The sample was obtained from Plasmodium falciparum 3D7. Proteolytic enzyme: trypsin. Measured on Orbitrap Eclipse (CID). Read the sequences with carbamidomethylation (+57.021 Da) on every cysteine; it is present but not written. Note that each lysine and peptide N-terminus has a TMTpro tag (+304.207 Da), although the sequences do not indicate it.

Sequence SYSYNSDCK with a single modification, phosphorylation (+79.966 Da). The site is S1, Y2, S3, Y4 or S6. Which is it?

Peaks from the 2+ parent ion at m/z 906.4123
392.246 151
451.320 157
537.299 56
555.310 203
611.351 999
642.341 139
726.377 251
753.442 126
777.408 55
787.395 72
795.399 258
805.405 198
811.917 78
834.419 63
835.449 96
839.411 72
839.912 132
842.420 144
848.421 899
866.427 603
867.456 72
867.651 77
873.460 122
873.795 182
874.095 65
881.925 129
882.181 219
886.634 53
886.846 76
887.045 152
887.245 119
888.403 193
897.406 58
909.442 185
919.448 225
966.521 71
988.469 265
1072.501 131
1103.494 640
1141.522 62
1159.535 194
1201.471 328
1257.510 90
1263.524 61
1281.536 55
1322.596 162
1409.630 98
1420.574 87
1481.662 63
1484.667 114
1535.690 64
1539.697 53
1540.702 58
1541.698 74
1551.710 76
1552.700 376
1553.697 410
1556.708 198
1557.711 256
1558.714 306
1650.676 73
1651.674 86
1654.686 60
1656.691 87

The modification is on S6: SYSYNS[Phospho]DCK. The modification must be on S6, not on Y4, to fit b4 at 805.405 and b5 at 919.448. Ion evidence (b3 at 642.341, b4 at 805.405 and b5 at 919.448) fits S6, not S3. With the modification on S6 there is a fit to b2 at 555.310, b4 at 805.405 and b5 at 919.448; with it on Y2 there is not.

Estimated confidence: high
Assigned peaks:
ion	m/z
y2	611.351
b7-H3PO4	1103.494
b7	1201.471
b6-H3PO4	988.469
y4-H3PO4	795.399
y3	726.377
b5	919.448
b2	555.310
b4	805.405
y7-H3PO4	1159.535
y5-H3PO4	909.442
y8-H3PO4	1322.596
y1	451.320
b1	392.246
b3	642.341
y6-H3PO4	1072.501
y7	1257.510
y8	1420.574
b4-H2O	787.395
b8-H3PO4	1263.524
parent-H2O++	897.406
b2-H2O	537.299
a4	777.408